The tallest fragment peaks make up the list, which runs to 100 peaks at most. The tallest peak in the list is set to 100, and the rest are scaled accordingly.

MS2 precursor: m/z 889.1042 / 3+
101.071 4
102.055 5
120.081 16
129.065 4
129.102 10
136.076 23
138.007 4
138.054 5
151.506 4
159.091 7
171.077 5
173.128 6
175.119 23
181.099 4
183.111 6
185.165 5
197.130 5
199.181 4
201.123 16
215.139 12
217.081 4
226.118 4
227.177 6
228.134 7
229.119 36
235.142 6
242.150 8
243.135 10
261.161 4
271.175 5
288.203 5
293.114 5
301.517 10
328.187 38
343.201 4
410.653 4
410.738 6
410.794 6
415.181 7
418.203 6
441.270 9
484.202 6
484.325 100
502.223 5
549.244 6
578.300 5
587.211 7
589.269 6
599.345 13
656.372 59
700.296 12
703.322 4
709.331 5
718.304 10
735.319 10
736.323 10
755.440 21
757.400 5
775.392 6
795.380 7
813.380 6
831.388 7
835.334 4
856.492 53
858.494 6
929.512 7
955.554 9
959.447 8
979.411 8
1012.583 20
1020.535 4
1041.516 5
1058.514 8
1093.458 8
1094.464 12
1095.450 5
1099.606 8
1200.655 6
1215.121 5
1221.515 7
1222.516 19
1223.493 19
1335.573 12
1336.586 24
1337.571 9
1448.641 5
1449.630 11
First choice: LEGDMATIQVYEDTSGVTVGDPVLR (99%)
Theoretical neutral mass: 2664.2953 Da | Precursor mass error: -1.7 ppm | Cleavages seen: 17 of 24 | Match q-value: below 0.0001 | Observed mass: 2664.291 Da | Order taken from the database: L1-E2, G3-D4, M5-T7, Y11-D13, P22-V23
Fragment assignments:
175.119  y1
288.203  y2
484.325  y4
599.345  y5
656.372  y6
755.440  y7
856.492  y8
955.554  y9
1012.583  y10
1099.606  y11
1200.655  y12
243.135  b2
415.181  b4
718.304  b7
831.388  b8
959.447  b9
1058.514  b10
271.175  y2-NH3
700.296  b7-H2O
813.380  b8-H2O
215.139  a2
173.128  int VT-CO
183.111  int VT-H2O
197.130  int PV
201.123  int VT
217.081  int DT
228.134  int QV
242.150  int IQ
293.114  int YE
101.071  imm. Q
102.055  imm. E
136.076  imm. Y
Further peaks fit a co-eluting peptide: DLVILENQDWMQDR [z=2] - b2 229.119, b3 328.187, y3 418.203, b4 441.270, y4 549.244, y5 735.319

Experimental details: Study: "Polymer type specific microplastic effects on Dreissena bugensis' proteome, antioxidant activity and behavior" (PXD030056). The sample material stems from Dreissena rostriformis bugensis. Experimental condition: material: digestive gland. Protease used: trypsin. Measured on Q Exactive HF-X.